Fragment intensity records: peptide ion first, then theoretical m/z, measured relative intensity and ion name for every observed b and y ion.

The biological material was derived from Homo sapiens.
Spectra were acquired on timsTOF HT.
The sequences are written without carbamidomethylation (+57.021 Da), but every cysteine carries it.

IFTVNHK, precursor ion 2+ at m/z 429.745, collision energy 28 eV
261.160	14 b2
284.172	25 y2
362.207	4 b3
398.215	39 y3
497.283	14 y4
575.319	3 b5
598.331	100 y5
712.378	2 b6
745.399	70 y6

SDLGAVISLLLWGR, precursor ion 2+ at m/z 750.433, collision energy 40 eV
418.220	100 y3
531.304	67 y4
543.277	42 b6
644.388	75 y5
757.472	30 y6
844.504	50 y7
957.588	41 y8
1056.656	46 y9
1184.715	48 y11

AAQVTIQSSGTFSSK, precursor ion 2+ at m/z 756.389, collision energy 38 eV
234.145	11 y2
271.140	54 b3
321.177	41 y3
370.208	39 b4
468.245	16 y4
471.256	26 b5
569.293	17 y5
584.340	13 b6
626.314	61 y6
712.399	23 b7
713.346	28 y7
799.431	13 b8
800.378	100 y8
886.463	9 b9
928.437	41 y9
943.484	8 b10
1041.521	32 y10
1044.532	10 b11
1142.569	87 y11
1191.600	8 b12
1241.637	53 y12

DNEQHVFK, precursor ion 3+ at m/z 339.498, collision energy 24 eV
294.181	63 y2
329.687	100 y5++
393.250	41 y3
530.309	97 y4
787.410	63 y6

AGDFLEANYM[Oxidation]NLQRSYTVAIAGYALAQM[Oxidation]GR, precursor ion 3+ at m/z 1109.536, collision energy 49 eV
244.093	33 b3
379.176	51 y3
391.161	23 b4
491.742	44 y9++
504.245	31 b5
507.234	46 y4
578.271	52 y5
583.803	32 y11++
619.322	58 y12++
633.288	25 b6
668.856	29 y13++
691.356	18 y6
704.325	60 b7
762.393	31 y7
818.368	18 b8
820.380	25 b14++
844.427	13 y16++
863.896	24 b15++
922.478	26 y17++
925.456	27 y8
945.428	55 b16++
981.431	14 b9
982.477	88 y9
986.507	39 y18++
995.952	26 b17++
1043.049	43 y19++
1045.486	58 b18++
1053.515	100 y10
1081.005	17 b19++
1100.071	34 y20++
1137.547	57 b20++
1166.599	58 y11
1173.065	36 b21++
1173.588	20 y21++
1201.576	17 b22++
1237.636	43 y12
1242.510	20 b11
1255.120	25 y22++
1283.108	27 b23++
1312.141	37 y23++
1318.626	25 b24++
1336.704	13 y13
1347.660	23 y24++
1412.181	30 y25++
1437.752	21 y14
1468.723	11 y26++
1483.652	17 b13
1600.815	14 y15

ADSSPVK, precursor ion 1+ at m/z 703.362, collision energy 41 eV
343.234	75 y3
361.135	39 b4
430.266	50 y4
458.188	78 b5
517.298	100 y5
557.257	25 b6

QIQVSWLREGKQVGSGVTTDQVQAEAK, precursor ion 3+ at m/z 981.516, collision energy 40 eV
242.150	55 b2
347.193	61 y3
418.230	39 y4
469.277	41 b4
546.288	48 y5
645.357	34 y6
727.399	37 b12++
745.378	62 y15++
773.415	80 y7
776.933	50 b13++
805.444	77 b14++
809.408	78 y16++
848.960	61 b15++
877.471	56 b16++
888.442	28 y8
901.966	64 y18++
927.005	41 b17++
977.529	57 b18++
989.490	39 y9
1011.573	60 b8
1028.053	72 b19++
1044.538	70 y20++
1085.566	83 b20++
1090.537	33 y10
1199.130	61 b22++
1237.635	100 y23++
1263.159	46 b23++
1287.170	77 y24++
1325.732	40 b11
1333.659	30 y13
1363.199	27 b25++
1390.681	49 y14
1398.717	41 b26++